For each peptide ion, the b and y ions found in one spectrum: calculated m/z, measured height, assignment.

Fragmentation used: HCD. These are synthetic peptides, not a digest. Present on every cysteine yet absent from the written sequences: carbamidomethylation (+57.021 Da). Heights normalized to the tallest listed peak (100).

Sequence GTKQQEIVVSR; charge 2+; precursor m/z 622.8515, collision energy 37
830.473[100%] <y7>
958.532[84%] <y8>
702.414[51%] <y6>
573.372[39%] <y5>
460.288[33%] <y4>
175.119[21%] <y1>
361.219[19%] <y3>
415.230[18%] <b4>
262.151[17%] <y2>
543.817[14%] <y9++>
1086.627[8%] <y9>
287.171[5%] <b3>
159.076[3%] <b2>
535.796[2%] <b10++>
543.289[2%] <b5>
672.331[2%] <b6>
785.415[2%] <b7>

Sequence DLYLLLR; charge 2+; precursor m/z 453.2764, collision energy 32
677.434[100%] <y5>
514.371[64%] <y4>
401.287[42%] <y3>
175.119[26%] <y1>
229.118[23%] <b2>
288.203[13%] <y2>
392.182[5%] <b3>

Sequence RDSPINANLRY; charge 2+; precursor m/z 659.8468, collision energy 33
569.304[100%] <b5>
272.135[45%] <b2>
1047.558[45%] <y9>
868.427[36%] <b8>
960.526[36%] <y8>
683.347[27%] <b6>
754.384[27%] <b7>
359.167[18%] <b3>
750.389[18%] <y6>
981.511[18%] <b9>
1162.585[18%] <y10>
182.081[9%] <y1>
338.182[9%] <y2>
636.346[9%] <y5>

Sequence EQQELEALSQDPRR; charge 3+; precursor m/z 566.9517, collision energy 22
721.373[100%] <y12++>
592.823[99%] <y10++>
657.344[94%] <y11++>
536.281[93%] <y9++>
471.759[42%] <y8++>
379.699[22%] <y6++>
258.108[21%] <b2>
436.241[15%] <y7++>
214.640[6%] <y3++>
428.273[4%] <y3>
336.183[2%] <y5++>
175.119[1%] <y1>
386.167[1%] <b3>

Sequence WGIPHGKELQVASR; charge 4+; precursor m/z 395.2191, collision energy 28
333.188[100%] <y3>
432.257[82%] <y4>
407.895[72%] <y11+++>
262.151[23%] <y2>
494.283[21%] <y9++>
562.812[20%] <y10++>
611.339[18%] <y11++>
175.119[12%] <y1>
375.544[12%] <y10+++>
464.597[12%] <y13+++>
560.315[11%] <y5>
340.187[8%] <b9+++>
509.777[5%] <b9++>
216.632[4%] <y4++>
802.442[4%] <y7>
987.558[4%] <y9>
244.108[3%] <b2>
673.399[3%] <y6>
167.098[2%] <y3++>
648.325[2%] <b6>
280.661[1%] <y5++>
357.192[1%] <b3>

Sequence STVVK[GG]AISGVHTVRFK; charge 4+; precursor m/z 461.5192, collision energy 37
650.398[100%] <y5>
515.793[76%] <y9++>
787.457[71%] <y6>
394.232[60%] <y6++>
607.854[59%] <y11++>
1030.579[51%] <y9>
189.087[44%] <b2>
572.335[32%] <y10++>
147.113[31%] <y1>
549.351[26%] <y4>
472.277[19%] <y8++>
728.923[18%] <y12++>
1143.663[17%] <y10>
943.547[15%] <y8>
288.155[14%] <b3>
1214.700[11%] <y11>
450.282[10%] <y3>
886.526[8%] <y7>
294.181[6%] <y2>
387.224[5%] <b4>
443.767[5%] <y7++>
778.457[5%] <y13++>

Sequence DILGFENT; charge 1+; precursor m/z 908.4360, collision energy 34
229.118[100%] <b2>
399.224[84%] <b4>
342.202[41%] <b3>
234.108[30%] <y2>
546.292[10%] <b5>
363.151[9%] <y3>
120.066[8%] <y1>
510.219[4%] <y4>
680.325[4%] <y6>
675.335[3%] <b6>
567.241[1%] <y5>

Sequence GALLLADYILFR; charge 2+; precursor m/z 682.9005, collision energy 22
897.483[100%] <y7>
1010.567[54%] <y8>
355.234[49%] <b4>
826.446[49%] <y6>
242.150[37%] <b3>
468.318[36%] <b5>
539.355[22%] <b6>
1123.651[11%] <y9>
322.187[8%] <y2>
435.271[8%] <y3>
548.355[8%] <y4>
562.329[7%] <y9++>
618.871[7%] <y10++>
711.419[6%] <y5>
175.119[5%] <y1>
505.787[4%] <y8++>
654.382[4%] <b7>
817.445[2%] <b8>
930.529[2%] <b9>
1043.614[2%] <b10>

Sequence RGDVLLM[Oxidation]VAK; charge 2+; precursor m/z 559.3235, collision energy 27
401.218[100%] <b7++>
801.429[75%] <b7>
218.150[58%] <y2>
971.534[58%] <b9>
147.113[50%] <y1>
654.393[50%] <b6>
900.497[42%] <b8>
317.218[25%] <y3>
329.157[25%] <b3>
450.752[25%] <b8++>
541.309[25%] <b5>
789.490[17%] <y7>
327.700[8%] <b6++>
464.254[8%] <y4>
486.271[8%] <b9++>

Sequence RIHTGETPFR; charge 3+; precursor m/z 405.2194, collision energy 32
419.240[100%] <y3>
407.251[65%] <b3>
520.288[44%] <y4>
204.129[40%] <b3++>
706.352[39%] <y6>
175.119[37%] <y1>
270.192[29%] <b2>
210.124[24%] <y3++>
283.164[19%] <b5++>
347.685[19%] <b6++>
254.653[17%] <b4++>
322.187[17%] <y2>
649.330[17%] <y5>
694.363[10%] <b6>
807.400[9%] <y7>
398.209[7%] <b7++>
565.320[7%] <b5>
508.299[2%] <b4>
795.411[1%] <b7>

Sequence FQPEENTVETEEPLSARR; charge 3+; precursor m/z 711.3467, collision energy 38
928.953[100%] <y16++>
815.905[31%] <y14++>
175.119[25%] <y1>
276.134[22%] <b2>
880.427[20%] <y15++>
699.426[19%] <y6>
751.384[19%] <y13++>
350.217[10%] <y6++>
529.783[10%] <y9++>
694.362[10%] <y12++>
594.304[9%] <y10++>
643.839[9%] <y11++>
414.738[7%] <y7++>
828.469[7%] <y7>
1058.559[7%] <y9>
1187.601[4%] <y10>
489.289[2%] <y4>

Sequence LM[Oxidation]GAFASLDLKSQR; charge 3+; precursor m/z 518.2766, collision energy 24
646.852[100%] <y12++>
720.369[19%] <y13++>
261.127[16%] <b2>
582.822[16%] <y10++>
509.288[12%] <y9++>
316.198[10%] <y5++>
390.210[6%] <y3>
473.769[6%] <y8++>
618.341[6%] <y11++>
318.148[3%] <b3>
389.185[3%] <b4>
631.389[3%] <y5>
746.416[3%] <y6>
946.532[1%] <y8>

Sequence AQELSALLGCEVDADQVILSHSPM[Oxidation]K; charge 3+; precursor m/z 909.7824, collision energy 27
951.440[100%] <y17++>
1007.982[55%] <y18++>
200.103[48%] <b2>
1143.559[48%] <y21++>
329.146[45%] <b3>
1064.524[31%] <y19++>
1100.043[26%] <y20++>
1264.622[18%] <y23++>
713.383[16%] <b7>
1200.101[16%] <y22++>
815.408[14%] <y7>
922.930[13%] <y16++>
442.230[12%] <b4>
702.324[12%] <y6>
928.492[11%] <y8>
391.201[10%] <y3>
478.233[10%] <y4>
600.299[10%] <b6>
826.467[10%] <b8>
1456.710[7%] <y13>
514.284[6%] <y9++>
529.262[6%] <b5>
615.292[6%] <y5>
842.914[6%] <y15++>
1341.683[6%] <y12>
778.393[5%] <y14++>
1155.619[5%] <y10>
1270.646[5%] <y11>
1027.560[4%] <y9>
671.345[3%] <y12++>
728.859[3%] <y13++>
1271.630[3%] <b12>
1555.778[3%] <y14>
883.488[2%] <b9>
1901.873[2%] <y17>

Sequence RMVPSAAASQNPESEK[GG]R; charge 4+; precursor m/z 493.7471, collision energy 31
859.427[100%] <y6>
642.339[89%] <b6>
387.217[69%] <b3>
633.331[58%] <y4>
430.217[49%] <y6++>
571.302[49%] <b5>
713.376[29%] <b7>
973.470[29%] <y7>
594.784[19%] <y9++>
665.821[18%] <y11++>
630.302[17%] <y10++>
762.374[15%] <y5>
417.257[13%] <y2>
487.239[11%] <y7++>
546.299[11%] <y3>
357.192[10%] <b7++>
175.119[9%] <y1>
288.149[7%] <b2>
701.339[6%] <y12++>
784.413[6%] <b8>
551.268[5%] <y8++>
321.673[4%] <b6++>
392.710[4%] <b8++>
436.226[4%] <b9++>
1101.528[3%] <y8>
242.639[2%] <b4++>
286.155[2%] <b5++>
317.169[2%] <y4++>
744.856[2%] <y13++>
999.504[2%] <b10>